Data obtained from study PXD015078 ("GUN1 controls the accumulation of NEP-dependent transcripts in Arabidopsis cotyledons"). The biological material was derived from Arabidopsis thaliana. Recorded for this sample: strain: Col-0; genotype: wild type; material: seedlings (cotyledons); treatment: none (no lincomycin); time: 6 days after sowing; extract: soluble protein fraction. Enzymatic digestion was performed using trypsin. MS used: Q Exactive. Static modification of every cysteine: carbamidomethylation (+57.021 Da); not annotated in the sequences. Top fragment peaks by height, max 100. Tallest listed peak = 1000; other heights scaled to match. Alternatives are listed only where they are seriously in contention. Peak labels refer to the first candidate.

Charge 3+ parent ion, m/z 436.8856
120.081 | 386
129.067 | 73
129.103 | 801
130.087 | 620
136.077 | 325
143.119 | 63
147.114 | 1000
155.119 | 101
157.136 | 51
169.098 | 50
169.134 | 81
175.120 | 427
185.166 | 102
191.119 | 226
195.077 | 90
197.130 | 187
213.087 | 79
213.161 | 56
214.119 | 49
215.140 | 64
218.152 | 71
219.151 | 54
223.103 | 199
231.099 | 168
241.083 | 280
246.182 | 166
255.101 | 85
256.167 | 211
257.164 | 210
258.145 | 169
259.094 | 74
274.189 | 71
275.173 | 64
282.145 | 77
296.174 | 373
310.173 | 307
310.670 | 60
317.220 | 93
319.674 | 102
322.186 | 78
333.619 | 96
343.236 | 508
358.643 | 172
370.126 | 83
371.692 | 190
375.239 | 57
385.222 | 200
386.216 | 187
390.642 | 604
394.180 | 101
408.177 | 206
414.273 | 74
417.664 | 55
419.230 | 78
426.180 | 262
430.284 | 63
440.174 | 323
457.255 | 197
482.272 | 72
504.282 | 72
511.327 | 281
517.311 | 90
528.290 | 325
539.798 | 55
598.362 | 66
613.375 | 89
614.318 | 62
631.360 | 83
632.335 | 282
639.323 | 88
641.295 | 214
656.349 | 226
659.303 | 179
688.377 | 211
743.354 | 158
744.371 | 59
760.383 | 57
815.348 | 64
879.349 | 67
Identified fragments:
y1+ 147.114
y2+ 246.182
y3+ 317.220
b5++ 333.619
b6++ 390.642
b7+ 879.349
b7++ 440.174
y1-H2O+ 129.103
y1-NH3+ 130.087
b7-CH4SO+ 815.348
Candidate peptides:
#1 HM(ox)DHENVIAVK [near certain, 98%]
Modifications: oxidation on M2 | Molecular formula: C55H89N17O18S | Matched intensity: 27% | Backbone bonds with an ion: 6 of 10 | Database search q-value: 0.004 | Precursor neutral mass: 1307.635 Da | Order not shown by the fragments: H1-E5